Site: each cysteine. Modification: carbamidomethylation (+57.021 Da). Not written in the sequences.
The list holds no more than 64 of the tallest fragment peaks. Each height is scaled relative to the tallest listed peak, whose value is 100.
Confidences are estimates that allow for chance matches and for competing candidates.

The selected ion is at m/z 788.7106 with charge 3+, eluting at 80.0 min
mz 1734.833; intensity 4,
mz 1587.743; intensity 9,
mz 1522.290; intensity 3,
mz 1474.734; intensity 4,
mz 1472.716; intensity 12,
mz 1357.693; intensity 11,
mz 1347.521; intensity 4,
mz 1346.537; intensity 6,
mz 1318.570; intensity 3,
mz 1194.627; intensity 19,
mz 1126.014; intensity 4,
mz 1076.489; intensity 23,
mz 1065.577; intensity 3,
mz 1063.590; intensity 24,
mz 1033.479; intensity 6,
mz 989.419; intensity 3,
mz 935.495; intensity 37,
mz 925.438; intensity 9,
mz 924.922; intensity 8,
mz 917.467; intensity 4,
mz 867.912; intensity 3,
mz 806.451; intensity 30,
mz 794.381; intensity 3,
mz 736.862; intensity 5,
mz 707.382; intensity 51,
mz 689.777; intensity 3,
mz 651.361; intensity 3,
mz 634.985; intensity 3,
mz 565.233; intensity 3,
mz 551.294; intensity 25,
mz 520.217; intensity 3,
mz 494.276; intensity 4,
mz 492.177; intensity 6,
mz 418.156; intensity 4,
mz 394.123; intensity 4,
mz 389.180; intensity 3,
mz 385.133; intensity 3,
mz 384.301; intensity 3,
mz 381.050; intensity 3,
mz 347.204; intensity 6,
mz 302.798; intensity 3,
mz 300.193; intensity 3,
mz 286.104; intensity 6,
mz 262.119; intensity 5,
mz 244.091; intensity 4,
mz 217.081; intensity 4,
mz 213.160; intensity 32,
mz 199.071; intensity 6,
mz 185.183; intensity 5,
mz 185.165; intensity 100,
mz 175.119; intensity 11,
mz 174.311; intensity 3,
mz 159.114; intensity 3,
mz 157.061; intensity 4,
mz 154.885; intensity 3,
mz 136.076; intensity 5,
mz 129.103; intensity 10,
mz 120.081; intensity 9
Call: LVSSENFDDYMKEVGVGFATR
Confidence: confident
Other possibilities: nothing close
Mods: none
Elemental formula: C104H158N26O35S
Calculated monoisotopic mass: 2363.1104 Da
Precursor error: -0.2 ppm
Share of listed intensity explained: 81%
Protein match: Fatty acid-binding protein, adipocyte (FABP4, P15090)
Position in protein: 11-31
Organism: Homo sapiens
Order not fixed by the main ion series: S4-E5, G15-V16, A19-T20
Assignments: 120.08 imm(F) | 136.08 imm(Y) | 175.12 y1 | 185.17 a2 | 199.07 internal-SE-H2O | 213.16 b2 | 217.08 internal-SE | 244.09 internal-EN | 262.12 internal-NF | 300.19 b3 | 347.20 y3 | 394.12 internal-DDY | 418.16 internal-SSEN | 494.28 y4 | 551.29 y5 | 707.38 y7 | 736.86 y13++ | 794.38 y14++ | 806.45 y8 | 867.91 y15++ | 924.92 y16++ | 935.50 y9 | 989.42 b9-H2O | 1063.59 y10 | 1076.49 y19++ | 1126.01 y20++ | 1194.63 y11 | 1357.69 y12 | 1472.72 y13 | 1587.74 y14 | 1734.83 y15

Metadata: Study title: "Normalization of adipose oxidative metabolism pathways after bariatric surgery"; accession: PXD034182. The sample material stems from Homo sapiens. Experimental condition: material: subcutaneous abdominal adipose tissue; clinical group: morbid obesity; time: baseline (at surgery). Protein cleavage by trypsin. The peptide ions were fragmented by HCD; the mass spectrometer was Q Exactive HF.